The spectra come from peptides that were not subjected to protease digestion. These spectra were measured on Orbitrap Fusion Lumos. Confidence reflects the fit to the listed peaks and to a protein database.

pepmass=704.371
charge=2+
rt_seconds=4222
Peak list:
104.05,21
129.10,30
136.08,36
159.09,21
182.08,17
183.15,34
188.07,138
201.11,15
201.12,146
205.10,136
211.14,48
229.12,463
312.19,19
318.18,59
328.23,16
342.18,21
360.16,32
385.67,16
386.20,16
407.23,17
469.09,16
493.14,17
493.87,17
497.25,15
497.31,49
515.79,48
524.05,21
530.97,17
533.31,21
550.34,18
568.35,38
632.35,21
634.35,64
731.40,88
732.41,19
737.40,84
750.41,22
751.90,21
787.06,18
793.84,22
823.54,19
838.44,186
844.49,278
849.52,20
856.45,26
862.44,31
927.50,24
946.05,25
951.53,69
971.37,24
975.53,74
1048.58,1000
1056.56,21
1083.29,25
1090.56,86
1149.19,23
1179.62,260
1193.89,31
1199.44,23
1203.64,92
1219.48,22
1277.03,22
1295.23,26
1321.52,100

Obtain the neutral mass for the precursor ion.
1406.727 Da [(m/z − 1.00728) × 2].

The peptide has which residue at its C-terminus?
Tryptophan, written W.

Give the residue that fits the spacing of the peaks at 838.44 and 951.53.
For a gap of 113.09, the match is leucine or isoleucine (L/I), with residue mass 113.08.

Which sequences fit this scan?
1) VEMPLTGKAYLW - 0.99

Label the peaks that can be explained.
205.10 [y(1)] | 318.18 [y(2)] | 737.40 [y(6)] | 838.44 [y(7)] | 951.53 [y(8)] | 1048.58 [y(9)] | 1179.62 [y(10)] | 229.12 [b(2)] | 360.16 [b(3)] | 856.45 [b(8)] | 927.50 [b(9)] | 1090.56 [b(10)] | 1203.64 [b(11)] | 515.79 [y(9)-H2O^2+] | 201.12 [a(2)] | 183.15 [internal-PL-CO] | 211.14 [internal-PL] | 312.19 [internal-PLT] | 342.18 [internal-MPL] | 497.31 [internal-PLTGK] | 568.35 [internal-PLTGKA] | 104.05 [Imm-M] | 136.08 [Imm-Y] | 159.09 [Imm-W]

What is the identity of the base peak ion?
m/z 1048.58 is y(9): the last 9 residues (PLTGKAYLW), charge 1+.